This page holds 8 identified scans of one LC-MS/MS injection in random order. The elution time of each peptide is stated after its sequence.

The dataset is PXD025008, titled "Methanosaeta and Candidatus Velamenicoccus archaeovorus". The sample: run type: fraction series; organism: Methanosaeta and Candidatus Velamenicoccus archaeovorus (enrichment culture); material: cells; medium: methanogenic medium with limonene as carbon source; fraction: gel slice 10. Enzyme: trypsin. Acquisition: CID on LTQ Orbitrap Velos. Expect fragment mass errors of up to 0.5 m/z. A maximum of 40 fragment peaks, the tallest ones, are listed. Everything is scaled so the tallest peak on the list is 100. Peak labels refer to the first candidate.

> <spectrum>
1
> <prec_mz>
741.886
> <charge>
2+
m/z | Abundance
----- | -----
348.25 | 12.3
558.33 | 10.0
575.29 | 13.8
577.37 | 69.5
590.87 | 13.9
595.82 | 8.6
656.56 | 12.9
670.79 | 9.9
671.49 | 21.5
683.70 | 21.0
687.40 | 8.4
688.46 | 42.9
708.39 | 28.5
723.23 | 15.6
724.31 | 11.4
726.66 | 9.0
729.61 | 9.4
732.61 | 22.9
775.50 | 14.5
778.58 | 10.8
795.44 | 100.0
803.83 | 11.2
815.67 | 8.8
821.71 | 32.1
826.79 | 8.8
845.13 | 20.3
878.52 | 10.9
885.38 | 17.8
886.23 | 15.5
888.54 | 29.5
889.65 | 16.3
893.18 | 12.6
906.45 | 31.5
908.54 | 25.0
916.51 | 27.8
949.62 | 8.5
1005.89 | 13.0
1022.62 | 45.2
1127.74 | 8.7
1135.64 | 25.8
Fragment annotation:
b3 348.25
b5-NH3 558.33
b5 575.29
y5 577.37
b6-NH3 671.49
b6 688.46
y6 708.39
b7 775.50
y7 795.44
a8 878.52
b8-H2O 888.54
b8-H2O+i 889.65
b8 906.45
y8 908.54
y9 1022.62
y10 1135.64
Best candidate: AYIINISMPGFEK 0.99
Elution time: 66.8 minutes

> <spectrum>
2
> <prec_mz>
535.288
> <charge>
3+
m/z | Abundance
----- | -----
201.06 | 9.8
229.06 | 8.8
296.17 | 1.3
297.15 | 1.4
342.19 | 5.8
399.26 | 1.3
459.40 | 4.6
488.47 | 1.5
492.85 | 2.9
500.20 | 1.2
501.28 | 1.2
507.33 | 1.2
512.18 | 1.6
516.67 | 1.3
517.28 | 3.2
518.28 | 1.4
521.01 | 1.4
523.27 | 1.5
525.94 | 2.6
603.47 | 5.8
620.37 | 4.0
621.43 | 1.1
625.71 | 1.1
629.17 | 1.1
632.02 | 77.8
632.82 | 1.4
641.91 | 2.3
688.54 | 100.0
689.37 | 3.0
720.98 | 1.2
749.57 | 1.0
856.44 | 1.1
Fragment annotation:
a2 201.06
b2 229.06
b3 342.19
y13^3 459.40
b9^2 492.85
y11^2 603.47
y6 620.37
y6+i 621.43
y12^2 632.02
y13^2 688.54
b8 856.44
Best candidate: DLLGMVQVKPGDFGK 0.99
Elution time: 62.7 minutes

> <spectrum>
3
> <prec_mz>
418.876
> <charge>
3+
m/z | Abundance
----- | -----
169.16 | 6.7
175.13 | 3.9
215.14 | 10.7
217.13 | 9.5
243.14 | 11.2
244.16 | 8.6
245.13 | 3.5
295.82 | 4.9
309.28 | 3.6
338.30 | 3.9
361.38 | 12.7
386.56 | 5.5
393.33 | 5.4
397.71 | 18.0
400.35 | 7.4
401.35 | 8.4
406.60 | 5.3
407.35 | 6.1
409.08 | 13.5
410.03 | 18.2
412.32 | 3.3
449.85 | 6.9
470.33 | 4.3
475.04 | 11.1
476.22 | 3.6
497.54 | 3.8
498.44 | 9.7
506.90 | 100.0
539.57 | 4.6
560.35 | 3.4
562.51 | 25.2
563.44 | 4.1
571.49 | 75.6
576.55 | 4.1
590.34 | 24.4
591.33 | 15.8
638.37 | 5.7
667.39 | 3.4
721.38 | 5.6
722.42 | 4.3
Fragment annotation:
a2 215.14
b2 243.14
b5^2 309.28
y6^2 393.33
y7^2 449.85
b4 470.33
y8^2 506.90
y9-H2O^2 562.51
y9^2 571.49
y5 638.37
Best candidate: IENLM[Oxidation]QEHPK 0.99
Elution time: 15.1 minutes

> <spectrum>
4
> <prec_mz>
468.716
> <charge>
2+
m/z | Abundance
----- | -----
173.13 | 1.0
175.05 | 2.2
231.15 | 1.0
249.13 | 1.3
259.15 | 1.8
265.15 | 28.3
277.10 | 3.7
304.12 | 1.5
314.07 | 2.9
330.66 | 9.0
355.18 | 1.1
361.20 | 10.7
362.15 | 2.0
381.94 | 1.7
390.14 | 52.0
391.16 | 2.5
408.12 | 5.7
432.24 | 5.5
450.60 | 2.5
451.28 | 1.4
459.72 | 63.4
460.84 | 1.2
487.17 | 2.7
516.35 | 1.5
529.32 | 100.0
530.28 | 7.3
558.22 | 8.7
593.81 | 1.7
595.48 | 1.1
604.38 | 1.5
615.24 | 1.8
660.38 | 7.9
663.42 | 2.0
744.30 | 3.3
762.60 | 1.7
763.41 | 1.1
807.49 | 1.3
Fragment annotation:
y1 175.05
y5^2 265.15
b2 277.10
y6^2 330.66
y3 361.20
y3+i 362.15
b3-H2O 390.14
b3 408.12
y4 432.24
parent-H2O^2 459.72
b4-H2O 487.17
y5 529.32
y5+i 530.28
b5-H2O 558.22
y6 660.38
b7-H2O 744.30
Best candidate: EFMPAGER 0.99
Elution time: 25.3 minutes

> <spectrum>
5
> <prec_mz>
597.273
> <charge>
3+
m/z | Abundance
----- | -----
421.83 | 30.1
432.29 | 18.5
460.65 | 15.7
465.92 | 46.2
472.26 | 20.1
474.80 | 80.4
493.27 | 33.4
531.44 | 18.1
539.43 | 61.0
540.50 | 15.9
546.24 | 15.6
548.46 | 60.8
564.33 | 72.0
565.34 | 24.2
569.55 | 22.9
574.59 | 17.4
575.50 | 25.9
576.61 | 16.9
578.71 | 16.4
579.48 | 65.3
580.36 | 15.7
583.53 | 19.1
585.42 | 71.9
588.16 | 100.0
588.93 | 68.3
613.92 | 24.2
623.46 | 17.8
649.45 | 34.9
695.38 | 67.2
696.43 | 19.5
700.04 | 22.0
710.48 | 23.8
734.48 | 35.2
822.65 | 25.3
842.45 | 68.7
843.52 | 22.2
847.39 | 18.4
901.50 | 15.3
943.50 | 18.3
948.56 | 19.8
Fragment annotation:
y8^2 421.83
b8-H2O^2 465.92
b4 or y9^2 472.26
b8^2 474.80
y5 493.27
b9-H2O^2 539.43
b9^2 548.46
y6 564.33
y6+i 565.34
b10^2 613.92
b11^2 649.45
y7 695.38
y7+i 696.43
b12^2 700.04
b13-H2O^2 or b6 734.48
b15^2 822.65
y8 842.45
y8+i 843.52
b7 847.39
y9 943.50
b8 948.56
Best candidate: ADREDM[Oxidation]ITFMATSGTK 0.99
Elution time: 38.6 minutes

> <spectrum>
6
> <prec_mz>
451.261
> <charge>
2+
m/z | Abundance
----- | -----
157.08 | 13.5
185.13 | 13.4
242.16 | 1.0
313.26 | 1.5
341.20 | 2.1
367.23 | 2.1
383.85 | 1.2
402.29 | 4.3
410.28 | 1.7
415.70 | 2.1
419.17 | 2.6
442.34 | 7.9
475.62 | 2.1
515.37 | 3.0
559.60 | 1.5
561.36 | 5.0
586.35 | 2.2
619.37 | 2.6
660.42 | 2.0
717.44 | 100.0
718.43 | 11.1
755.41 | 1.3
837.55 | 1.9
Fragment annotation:
a2 157.08
b2 185.13
b3 242.16
b4 341.20
y7^2 415.70
parent-H2O^2 442.34
y4 561.36
y5 660.42
y6 717.44
y6+i 718.43
b7 755.41
Best candidate: AIGVDLWK 0.99
Elution time: 50.5 minutes

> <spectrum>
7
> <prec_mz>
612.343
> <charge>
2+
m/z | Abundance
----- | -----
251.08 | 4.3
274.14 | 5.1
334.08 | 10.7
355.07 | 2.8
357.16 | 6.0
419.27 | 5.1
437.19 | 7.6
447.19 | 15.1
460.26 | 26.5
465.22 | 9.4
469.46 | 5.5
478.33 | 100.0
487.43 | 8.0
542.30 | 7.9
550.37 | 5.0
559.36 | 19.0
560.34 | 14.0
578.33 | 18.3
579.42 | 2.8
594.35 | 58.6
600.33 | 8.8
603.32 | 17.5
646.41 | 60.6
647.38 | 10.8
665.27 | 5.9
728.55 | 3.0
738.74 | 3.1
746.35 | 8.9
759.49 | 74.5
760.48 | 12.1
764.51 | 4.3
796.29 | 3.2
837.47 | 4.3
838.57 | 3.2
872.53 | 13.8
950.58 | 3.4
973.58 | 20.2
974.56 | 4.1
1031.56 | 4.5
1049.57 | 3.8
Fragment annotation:
b2 251.08
y2 274.14
b3-H2O 334.08
a4 437.19
b4-H2O 447.19
y3 460.26
b4 465.22
y8-H2O^2 478.33
y8^2 487.43
y4-NH3 542.30
a5 550.37
y4 559.36
b5 578.33
b5+i 579.42
parent-H2O^2 603.32
y5 646.41
b6 665.27
b7-H2O 746.35
y6 759.49
y6+i 760.48
b7 764.51
y7 872.53
b8 950.58
y8 973.58
y8+i 974.56
b9-H2O 1031.56
b9 1049.57
Best candidate: YSTILSVWVR 0.99
Elution time: 65.1 minutes

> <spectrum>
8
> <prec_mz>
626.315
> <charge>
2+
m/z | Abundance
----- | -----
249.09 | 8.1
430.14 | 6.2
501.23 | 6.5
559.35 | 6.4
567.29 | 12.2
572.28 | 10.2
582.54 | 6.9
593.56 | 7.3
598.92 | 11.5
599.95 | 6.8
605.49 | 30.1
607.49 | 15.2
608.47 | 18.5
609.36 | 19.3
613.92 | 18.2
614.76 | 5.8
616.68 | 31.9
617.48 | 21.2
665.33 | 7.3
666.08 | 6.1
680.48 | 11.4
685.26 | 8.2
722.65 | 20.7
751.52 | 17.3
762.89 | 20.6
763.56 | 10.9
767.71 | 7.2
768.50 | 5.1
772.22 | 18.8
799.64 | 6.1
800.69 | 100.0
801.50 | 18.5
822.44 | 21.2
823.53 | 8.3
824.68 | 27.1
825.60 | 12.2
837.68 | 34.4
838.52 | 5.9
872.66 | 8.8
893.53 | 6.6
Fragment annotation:
b4 430.14
b5 501.23
y5 567.29
b6 572.28
y6 680.48
b7 685.26
y7 751.52
b8 772.22
y8 822.44
y8+i 823.53
y9 893.53
Best candidate: DDQAAALSVYAK 0.99
Elution time: 38.6 minutes